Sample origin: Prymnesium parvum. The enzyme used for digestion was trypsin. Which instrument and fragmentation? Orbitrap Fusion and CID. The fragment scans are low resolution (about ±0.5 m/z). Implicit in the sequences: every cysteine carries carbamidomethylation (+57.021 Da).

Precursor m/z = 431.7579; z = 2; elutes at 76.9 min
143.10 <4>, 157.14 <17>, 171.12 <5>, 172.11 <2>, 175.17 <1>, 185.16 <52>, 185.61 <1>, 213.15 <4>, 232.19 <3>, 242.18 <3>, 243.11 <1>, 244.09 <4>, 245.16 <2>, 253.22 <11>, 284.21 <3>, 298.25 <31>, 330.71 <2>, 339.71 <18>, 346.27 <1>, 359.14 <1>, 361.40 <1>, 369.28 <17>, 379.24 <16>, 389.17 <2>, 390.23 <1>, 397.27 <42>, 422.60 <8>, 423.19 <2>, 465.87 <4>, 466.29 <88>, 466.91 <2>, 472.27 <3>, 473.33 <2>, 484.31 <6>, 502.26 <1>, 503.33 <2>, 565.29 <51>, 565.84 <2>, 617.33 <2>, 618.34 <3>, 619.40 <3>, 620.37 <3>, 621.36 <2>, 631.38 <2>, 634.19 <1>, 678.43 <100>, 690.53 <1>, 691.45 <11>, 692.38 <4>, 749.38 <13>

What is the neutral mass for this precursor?
861.501 Da, obtained as 2 × (m/z − 1.00728).

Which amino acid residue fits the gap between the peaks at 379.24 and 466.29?
Gap of 87.05 observed, consistent with residue mass 87.03 for serine (S).

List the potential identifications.
IALVSFGR (prob. 99%)

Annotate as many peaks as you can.
m/z 232.19: y2
m/z 379.24: y3
m/z 466.29: y4
m/z 565.29: y5
m/z 678.43: y6
m/z 339.71: y6++
m/z 749.38: y7
m/z 185.16: b2
m/z 298.25: b3
m/z 397.27: b4
m/z 484.31: b5
m/z 369.28: a4
m/z 157.14: a2 or y1-H2O

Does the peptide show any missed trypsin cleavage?
Zero.

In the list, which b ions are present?
b2, b3, b4 and b5.